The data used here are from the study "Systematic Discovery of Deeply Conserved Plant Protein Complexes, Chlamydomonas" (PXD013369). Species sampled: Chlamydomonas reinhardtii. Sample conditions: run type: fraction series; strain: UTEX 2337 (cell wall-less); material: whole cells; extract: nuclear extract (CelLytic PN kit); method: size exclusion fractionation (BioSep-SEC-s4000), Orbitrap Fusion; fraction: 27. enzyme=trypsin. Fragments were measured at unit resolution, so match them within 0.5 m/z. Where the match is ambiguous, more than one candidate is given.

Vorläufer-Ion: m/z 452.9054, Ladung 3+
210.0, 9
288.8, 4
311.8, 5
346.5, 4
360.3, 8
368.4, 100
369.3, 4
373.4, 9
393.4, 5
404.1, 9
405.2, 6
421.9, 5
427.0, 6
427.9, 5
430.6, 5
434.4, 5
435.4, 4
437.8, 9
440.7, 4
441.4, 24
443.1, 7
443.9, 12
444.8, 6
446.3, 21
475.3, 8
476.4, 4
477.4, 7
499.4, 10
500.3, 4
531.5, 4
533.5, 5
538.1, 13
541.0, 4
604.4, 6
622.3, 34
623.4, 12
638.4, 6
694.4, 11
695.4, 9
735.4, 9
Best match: VHGGLSAPYAQTR
Estimated confidence: probable
Also possible: none in contention
Modifications: none; Chemical formula: C59H93N19O18; Monoisotopic mass: 1355.6946 Da; Mass error: -0.2 ppm; Share of listed intensity explained: 53%; From protein: Uncharacterized protein (CHLRE_04g217750v5, A0A2K3DTD7); Protein's organism: Chlamydomonas reinhardtii
Fragment annotation: b7^2 311.8, b8^2 360.3, y6^2 368.4, y7^2 or y3 404.1, b5-18 446.3, y4 475.3, b10^2 477.4, b7-18 604.4, b7 622.3, b7 isotope 623.4, y5 638.4, y6 735.4